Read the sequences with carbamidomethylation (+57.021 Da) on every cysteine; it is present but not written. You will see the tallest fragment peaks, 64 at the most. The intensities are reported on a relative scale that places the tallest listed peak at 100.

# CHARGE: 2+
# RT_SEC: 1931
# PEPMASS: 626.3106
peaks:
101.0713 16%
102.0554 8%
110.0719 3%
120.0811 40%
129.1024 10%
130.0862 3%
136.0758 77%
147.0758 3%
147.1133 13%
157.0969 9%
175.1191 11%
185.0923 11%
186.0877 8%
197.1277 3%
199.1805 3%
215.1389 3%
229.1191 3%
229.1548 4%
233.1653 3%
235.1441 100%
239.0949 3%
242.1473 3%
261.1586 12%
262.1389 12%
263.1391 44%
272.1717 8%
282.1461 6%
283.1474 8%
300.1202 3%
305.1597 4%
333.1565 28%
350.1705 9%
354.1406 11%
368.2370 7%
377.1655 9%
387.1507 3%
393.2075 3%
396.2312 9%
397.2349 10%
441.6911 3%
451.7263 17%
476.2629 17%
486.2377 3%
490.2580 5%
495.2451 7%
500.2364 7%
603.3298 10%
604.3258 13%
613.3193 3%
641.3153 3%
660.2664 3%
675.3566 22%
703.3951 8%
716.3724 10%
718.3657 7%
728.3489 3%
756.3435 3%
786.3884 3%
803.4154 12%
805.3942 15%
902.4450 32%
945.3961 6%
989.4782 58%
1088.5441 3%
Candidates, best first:
1. YVSPSDLLDDK (99%)
Molecular formula: C55H86N12O21 | Calculated mass: 1250.6030 Da | Share of listed intensity explained: 58% | Bond coverage: 9 of 10 | Protein match: Mediator of RNA polymerase II transcription subunit 1 (MED1, Q15648) | Location: 225-235 | Organism: Homo sapiens | Observed mass: 1250.607 Da | Residues the ladder does not order: none
Assigned peaks: 235.1441 is a2, 136.0758 is Y immonium, 989.4782 is y9, 263.1391 is b2, 902.4450 is y8, 451.7263 is y8^2+, 805.3942 is y7, 147.1133 is y1, 262.1389 is y2, 185.0923 is internal SP, 603.3298 is y5, 129.1024 is y1-18, 350.1705 is b3, 157.0969 is internal SP-28, 377.1655 is y3, 495.2451 is y9^2+, 718.3657 is y6, 1088.5441 is y10, 130.0862 is y1-17, 641.3153 is internal PSDLLD, 229.1191 is internal DL, 300.1202 is internal PSD, 486.2377 is y9-18^2+, 387.1507 is internal SPSD

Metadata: Species: Homo sapiens. Recorded for this sample: run type: fraction series; strain: Hep3B; material: cells; health: hepatocellular carcinoma; method: Q Exactive, data-dependent LC-MS/MS; fraction: fraction 1. MS/MS fragmentation: HCD.